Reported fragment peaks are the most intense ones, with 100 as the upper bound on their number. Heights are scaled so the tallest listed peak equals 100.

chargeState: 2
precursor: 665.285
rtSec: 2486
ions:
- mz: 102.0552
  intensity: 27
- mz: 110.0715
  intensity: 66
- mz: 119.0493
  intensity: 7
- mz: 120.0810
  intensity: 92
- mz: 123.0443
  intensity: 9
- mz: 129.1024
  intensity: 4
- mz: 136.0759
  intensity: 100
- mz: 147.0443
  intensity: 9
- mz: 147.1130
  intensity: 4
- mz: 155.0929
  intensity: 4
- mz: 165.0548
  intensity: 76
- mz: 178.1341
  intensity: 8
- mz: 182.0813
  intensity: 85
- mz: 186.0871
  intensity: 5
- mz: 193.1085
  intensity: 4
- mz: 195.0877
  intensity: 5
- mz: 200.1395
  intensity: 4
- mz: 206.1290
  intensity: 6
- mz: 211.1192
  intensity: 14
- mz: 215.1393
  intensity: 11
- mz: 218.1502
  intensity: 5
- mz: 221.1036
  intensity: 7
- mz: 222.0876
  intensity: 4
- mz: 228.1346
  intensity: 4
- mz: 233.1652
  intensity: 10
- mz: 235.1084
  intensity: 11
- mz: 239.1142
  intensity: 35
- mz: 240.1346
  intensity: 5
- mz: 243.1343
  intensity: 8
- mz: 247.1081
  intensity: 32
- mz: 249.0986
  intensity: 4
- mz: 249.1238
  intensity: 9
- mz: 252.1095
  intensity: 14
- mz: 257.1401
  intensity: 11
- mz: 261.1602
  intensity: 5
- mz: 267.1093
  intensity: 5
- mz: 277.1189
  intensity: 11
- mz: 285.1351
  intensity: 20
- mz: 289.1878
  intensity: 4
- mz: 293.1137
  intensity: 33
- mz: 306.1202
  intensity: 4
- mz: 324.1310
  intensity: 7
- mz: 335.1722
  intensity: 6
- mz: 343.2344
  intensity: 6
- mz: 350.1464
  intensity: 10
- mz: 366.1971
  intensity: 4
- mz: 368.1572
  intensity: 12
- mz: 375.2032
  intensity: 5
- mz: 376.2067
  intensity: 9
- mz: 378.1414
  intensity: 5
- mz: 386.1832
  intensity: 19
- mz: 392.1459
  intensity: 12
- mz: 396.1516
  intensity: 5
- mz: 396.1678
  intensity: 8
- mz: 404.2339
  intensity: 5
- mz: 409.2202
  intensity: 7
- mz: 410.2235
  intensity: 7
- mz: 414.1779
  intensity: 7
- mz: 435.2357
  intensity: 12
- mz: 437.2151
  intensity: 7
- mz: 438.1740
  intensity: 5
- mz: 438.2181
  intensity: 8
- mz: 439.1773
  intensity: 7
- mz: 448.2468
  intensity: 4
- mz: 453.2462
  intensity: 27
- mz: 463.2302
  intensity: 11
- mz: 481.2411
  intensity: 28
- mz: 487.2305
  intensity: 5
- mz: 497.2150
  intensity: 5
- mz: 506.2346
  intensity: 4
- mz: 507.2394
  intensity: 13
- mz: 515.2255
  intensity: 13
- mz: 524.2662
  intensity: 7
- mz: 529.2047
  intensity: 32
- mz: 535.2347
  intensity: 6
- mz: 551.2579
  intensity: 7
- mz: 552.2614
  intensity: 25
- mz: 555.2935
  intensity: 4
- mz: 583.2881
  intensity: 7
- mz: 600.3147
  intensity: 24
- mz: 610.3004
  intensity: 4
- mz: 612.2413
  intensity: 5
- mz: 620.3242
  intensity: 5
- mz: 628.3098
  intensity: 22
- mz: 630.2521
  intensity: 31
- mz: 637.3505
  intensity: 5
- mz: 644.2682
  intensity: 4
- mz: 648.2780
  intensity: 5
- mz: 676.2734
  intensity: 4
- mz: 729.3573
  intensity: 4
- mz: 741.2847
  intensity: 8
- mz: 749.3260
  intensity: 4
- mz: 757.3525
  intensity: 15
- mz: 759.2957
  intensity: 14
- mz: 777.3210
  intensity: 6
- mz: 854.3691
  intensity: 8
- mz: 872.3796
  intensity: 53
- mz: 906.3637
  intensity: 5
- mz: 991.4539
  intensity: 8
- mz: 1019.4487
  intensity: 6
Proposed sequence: LETHFEDFEY
Probability: 0.99
Mods: none
Formula: C62H80N12O21
Monoisotopic mass: 1328.5561 Da
Matched intensity: 54%
Bond coverage: 7 of 9
Cleavage: one end was not made by the enzyme
Ions assigned:
| m/z | ion |
|---|---|
| 102.0552 | E immonium |
| 110.0715 | H immonium |
| 120.0810 | F immonium |
| 136.0759 | Y immonium |
| 182.0813 | y1 |
| 215.1393 | a2 |
| 243.1343 | b2 |
| 293.1137 | y2-18 |
| 350.1464 | int ETH-18 |
| 368.1572 | int ETH |
| 386.1832 | int THF |
| 392.1459 | int FED |
| 396.1678 | int HFE-18 |
| 414.1779 | int HFE |
| 453.2462 | a4 |
| 463.2302 | b4-18 |
| 481.2411 | b4 |
| 515.2255 | int ETHF |
| 529.2047 | int HFED |
| 600.3147 | a5 |
| 610.3004 | b5-18 |
| 628.3098 | b5 |
| 729.3573 | a6 |
| 757.3525 | b6 |
| 854.3691 | b7-18 |
| 872.3796 | b7 |
| 991.4539 | a8 |
| 1019.4487 | b8 |

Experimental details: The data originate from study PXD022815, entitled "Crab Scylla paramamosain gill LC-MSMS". The sample was sourced from Scylla paramamosain. The protein sample was treated with trypsin for digestion. How were the spectra acquired? On Orbitrap Fusion Lumos, using HCD.